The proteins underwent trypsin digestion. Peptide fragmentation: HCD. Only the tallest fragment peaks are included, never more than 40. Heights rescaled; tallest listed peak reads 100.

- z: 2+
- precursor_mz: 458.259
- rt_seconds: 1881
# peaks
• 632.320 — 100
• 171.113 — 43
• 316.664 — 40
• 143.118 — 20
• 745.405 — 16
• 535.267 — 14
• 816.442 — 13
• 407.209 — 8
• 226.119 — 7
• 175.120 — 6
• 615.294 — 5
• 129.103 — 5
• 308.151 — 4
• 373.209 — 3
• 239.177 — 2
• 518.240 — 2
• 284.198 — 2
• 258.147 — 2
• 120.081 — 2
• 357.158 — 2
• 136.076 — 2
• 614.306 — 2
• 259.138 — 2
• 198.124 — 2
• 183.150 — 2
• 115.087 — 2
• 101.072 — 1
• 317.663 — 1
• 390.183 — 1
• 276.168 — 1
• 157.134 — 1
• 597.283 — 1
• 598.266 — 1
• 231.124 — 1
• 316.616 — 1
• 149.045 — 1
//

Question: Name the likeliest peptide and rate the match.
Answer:
- VALPQMTR (secure, 99%)

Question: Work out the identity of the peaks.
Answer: 101.072 imm Q, 143.118 a2+, 171.113 b2+, 175.120 y1+, 198.124 internal PQ-CO, 226.119 internal PQ, 259.138 y2-NH3+, 276.168 y2+, 284.198 b3+, 308.151 y5-NH3++, 316.664 y5++, 357.158 internal PQM, 373.209 y6++, 390.183 y3-NH3+, 407.209 y3+, 518.240 y4-NH3+, 535.267 y4+, 614.306 y5-H2O+, 615.294 y5-NH3+, 632.320 y5+, 745.405 y6+, 816.442 y7+

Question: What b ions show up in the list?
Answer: b2 and b3.